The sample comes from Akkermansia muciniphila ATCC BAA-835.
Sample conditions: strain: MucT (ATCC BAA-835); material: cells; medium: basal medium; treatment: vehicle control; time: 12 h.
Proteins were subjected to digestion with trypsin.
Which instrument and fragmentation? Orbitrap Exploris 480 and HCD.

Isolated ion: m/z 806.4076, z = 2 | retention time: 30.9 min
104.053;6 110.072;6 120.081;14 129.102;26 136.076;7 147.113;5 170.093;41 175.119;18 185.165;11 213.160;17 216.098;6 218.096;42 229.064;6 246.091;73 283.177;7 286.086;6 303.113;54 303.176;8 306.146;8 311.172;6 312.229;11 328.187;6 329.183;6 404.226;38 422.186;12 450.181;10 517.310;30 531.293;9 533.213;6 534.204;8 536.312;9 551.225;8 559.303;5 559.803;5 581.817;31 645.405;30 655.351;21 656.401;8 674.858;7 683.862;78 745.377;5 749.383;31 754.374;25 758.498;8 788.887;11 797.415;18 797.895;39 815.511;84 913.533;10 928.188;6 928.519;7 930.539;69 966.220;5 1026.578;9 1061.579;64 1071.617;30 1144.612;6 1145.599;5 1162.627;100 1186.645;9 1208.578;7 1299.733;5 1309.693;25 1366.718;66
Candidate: NMGFTMDGLKITQR (very strong)
Modified residues: none
Monoisotopic mass: 1610.7909 Da
Explained intensity: 75%
Bonds covered: 12 of 13
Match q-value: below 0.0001
Neutral mass: 1610.801 Da
Order not fixed by the main ion series: G8-L9
Labelled peaks:
- y10, 1162.627
- y7, 815.511
- y12++, 683.862
- b2, 246.091
- y8, 930.539
- y12, 1366.718
- y9, 1061.579
- b3, 303.113
- a2, 218.096
- p-NH3++, 797.895
- y3, 404.226
- y10++, 581.817
- y13++, 749.383
- y5, 645.405
- y4, 517.310
- y11, 1309.693
- y11++, 655.351
- y1, 175.119
- imm(F), 120.081
- a4, 422.186
- b4, 450.181
- y9++, 531.293
- b5, 551.225
- b5-NH3, 534.204
- int. GFT, 306.146
- y2, 303.176
- b11, 1208.578
- y12-H2O++, 674.858
- b3-NH3, 286.086
- y10-H2O, 1144.612
- imm(M), 104.053
- b2-NH3, 229.064
- y10-NH3, 1145.599
Looks chimeric with: LVVLDPSAEGLRLTK/2 at m/z 805.98, with y1 147.113, b2 213.160, b3 312.229, y10 1071.617, y11 1186.645, y12 1299.733